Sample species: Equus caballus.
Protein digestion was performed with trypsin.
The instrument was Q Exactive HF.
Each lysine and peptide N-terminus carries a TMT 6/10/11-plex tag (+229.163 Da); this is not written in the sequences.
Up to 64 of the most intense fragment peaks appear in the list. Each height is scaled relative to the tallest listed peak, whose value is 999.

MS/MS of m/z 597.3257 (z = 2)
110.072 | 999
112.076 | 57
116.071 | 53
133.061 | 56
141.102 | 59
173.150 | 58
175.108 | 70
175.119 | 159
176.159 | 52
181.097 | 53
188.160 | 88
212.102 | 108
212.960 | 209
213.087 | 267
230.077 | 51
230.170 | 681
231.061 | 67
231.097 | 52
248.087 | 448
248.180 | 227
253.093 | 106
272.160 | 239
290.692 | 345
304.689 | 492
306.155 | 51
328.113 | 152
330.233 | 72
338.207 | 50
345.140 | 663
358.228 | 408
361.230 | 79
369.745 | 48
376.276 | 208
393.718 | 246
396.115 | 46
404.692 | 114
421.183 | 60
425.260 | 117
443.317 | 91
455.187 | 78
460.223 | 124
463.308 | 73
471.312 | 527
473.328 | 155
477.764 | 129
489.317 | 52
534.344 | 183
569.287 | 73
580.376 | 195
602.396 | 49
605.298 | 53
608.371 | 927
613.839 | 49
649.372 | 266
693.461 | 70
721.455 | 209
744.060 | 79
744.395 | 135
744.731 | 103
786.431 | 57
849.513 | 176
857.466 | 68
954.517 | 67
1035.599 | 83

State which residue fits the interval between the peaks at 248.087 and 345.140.
The spacing comes out at 97.053. That corresponds to proline (P), residue mass 97.053.

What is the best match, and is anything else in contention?
1) QIHIQPDN - 0.99

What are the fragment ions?
110.072 [Imm-H]; 133.061 [y1]; 213.087 [int(PD)]; 230.077 [y2-18]; 230.170 [intact tag]; 231.061 [y2-17]; 248.087 [y2]; 328.113 [y3-17]; 330.233 [a1]; 345.140 [y3]; 358.228 [b1]; 361.230 [b4(2+)]; 425.260 [b5(2+)]; 443.317 [a2]; 455.187 [y4-18]; 471.312 [b2]; 580.376 [a3]; 608.371 [b3]; 693.461 [a4]; 721.455 [b4]; 849.513 [b5]